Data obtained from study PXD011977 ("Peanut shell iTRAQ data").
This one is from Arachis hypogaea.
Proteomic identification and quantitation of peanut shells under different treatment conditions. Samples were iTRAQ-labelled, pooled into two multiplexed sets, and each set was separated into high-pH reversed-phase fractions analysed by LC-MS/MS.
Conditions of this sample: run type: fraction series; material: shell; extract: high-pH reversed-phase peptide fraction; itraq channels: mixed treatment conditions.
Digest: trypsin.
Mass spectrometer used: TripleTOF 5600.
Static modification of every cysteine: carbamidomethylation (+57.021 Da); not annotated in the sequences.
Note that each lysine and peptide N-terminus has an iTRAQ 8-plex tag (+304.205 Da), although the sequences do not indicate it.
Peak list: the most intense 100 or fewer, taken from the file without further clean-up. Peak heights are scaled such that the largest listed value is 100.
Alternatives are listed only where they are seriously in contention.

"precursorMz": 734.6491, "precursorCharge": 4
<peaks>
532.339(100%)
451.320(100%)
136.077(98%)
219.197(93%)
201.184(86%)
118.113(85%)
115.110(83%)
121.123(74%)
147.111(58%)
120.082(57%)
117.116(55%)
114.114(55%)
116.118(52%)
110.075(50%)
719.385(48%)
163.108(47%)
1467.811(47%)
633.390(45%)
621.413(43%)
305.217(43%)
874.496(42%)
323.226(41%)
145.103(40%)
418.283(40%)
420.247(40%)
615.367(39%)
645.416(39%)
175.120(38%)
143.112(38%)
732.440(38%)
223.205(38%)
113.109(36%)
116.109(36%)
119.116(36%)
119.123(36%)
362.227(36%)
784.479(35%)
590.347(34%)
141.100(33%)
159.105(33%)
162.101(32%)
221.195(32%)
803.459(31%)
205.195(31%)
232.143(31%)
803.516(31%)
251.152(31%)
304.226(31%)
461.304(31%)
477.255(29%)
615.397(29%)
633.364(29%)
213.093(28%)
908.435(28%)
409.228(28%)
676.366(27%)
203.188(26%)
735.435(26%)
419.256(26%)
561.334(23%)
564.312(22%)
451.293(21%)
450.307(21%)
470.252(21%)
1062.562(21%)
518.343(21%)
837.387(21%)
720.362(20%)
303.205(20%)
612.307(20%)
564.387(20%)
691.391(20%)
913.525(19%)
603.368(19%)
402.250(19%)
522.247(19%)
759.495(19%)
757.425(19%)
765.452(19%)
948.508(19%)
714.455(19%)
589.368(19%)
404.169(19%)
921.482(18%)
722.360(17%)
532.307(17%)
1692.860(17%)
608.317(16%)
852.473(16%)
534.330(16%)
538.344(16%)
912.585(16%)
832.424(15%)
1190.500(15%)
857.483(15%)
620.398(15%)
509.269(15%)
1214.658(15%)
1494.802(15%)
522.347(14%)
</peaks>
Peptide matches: {"GVATVAALDANAHQSLAQEYGIK": "strong"}
Share of listed intensity explained: 31%; Protein: protein disulfide-isomerase (Ahy_B07g088217, A0A444YDZ8); Residues whose order the peaks leave open: A6-Q18, G21-I22
Identified fragments: 113.11 [reporter], 114.11 [reporter], 115.11 [reporter], 116.11 [reporter], 116.12 [reporter], 117.12 [reporter], 118.11 [reporter], 119.12 [reporter], 136.08 [imm Y], 362.23 [b1], 451.32 [y1], 461.30 [b2], 532.34 [b3], 615.37 [b4-H2O], 621.41 [y3], 633.39 [b4], 714.46 [b5-H2O], 732.44 [b5], 784.48 [y4], 913.53 [y5]